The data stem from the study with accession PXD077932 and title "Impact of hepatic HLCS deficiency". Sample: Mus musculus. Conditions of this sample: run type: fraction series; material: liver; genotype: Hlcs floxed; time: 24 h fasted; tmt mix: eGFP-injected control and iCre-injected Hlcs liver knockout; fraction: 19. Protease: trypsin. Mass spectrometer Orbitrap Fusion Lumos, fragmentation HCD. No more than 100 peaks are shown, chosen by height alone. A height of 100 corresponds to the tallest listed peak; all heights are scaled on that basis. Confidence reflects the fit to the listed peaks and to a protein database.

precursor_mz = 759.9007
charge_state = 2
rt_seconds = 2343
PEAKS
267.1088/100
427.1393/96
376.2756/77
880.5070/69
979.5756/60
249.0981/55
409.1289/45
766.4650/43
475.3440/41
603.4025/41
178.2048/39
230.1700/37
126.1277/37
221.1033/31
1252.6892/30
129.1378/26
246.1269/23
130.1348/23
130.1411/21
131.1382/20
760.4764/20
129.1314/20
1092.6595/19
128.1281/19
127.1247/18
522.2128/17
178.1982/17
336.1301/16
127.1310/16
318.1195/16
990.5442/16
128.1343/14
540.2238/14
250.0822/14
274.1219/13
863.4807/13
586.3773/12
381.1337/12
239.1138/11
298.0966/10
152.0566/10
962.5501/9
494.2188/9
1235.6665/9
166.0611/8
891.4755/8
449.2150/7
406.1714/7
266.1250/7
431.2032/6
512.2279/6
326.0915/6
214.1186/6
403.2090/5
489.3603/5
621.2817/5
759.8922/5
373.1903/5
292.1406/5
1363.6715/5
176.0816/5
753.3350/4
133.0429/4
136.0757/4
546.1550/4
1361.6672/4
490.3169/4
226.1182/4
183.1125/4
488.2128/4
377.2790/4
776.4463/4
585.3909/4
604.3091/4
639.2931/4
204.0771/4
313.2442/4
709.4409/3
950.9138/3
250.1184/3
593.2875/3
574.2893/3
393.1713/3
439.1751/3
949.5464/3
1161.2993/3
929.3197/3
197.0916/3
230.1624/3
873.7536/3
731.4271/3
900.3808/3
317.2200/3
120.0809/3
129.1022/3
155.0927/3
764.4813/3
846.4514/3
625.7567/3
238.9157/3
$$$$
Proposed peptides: {"EHC(cam)IVNYQVK(tmt)": "99%"}
Calculated mass: 1517.7863 Da | Error: +0.3 ppm | Explained intensity: 74% | Bonds covered: 8 of 9 | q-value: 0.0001 | Source protein: Carboxymethylenebutenolidase homolog (Cmbl, Q8R1G2) | Protein positions: 196-205 | Neutral mass: 1517.787 Da | Order not shown by the fragments: E1-H2
Ion assignments:
  126.1277 reporter
  127.1247 reporter
  127.1310 reporter
  128.1281 reporter
  128.1343 reporter
  129.1314 reporter
  129.1378 reporter
  130.1348 reporter
  130.1411 reporter
  131.1382 reporter
  133.0429 C(cam) immonium
  136.0757 Y immonium
  214.1186 int. VN
  230.1700 whole tag
  239.1138 a2
  246.1269 int. C(cam)I-CO
  249.0981 b2-H2O
  267.1088 b2
  274.1219 int. C(cam)I
  298.0966 int. HC(cam)
  373.1903 int. C(cam)IV
  376.2756 y1
  377.2790 y1+i
  406.1714 int. NYQ
  409.1289 b3-H2O
  427.1393 b3
  475.3440 y2
  512.2279 a4
  522.2128 b4-H2O
  540.2238 b4
  585.3909 y3-H2O
  586.3773 y3-NH3
  603.4025 y3
  621.2817 b5-H2O
  639.2931 b5
  753.3350 b6
  766.4650 y4
  863.4807 y5-NH3
  880.5070 y5
  962.5501 y6-NH3
  979.5756 y6
  1092.6595 y7
  1235.6665 y8-NH3
  1252.6892 y8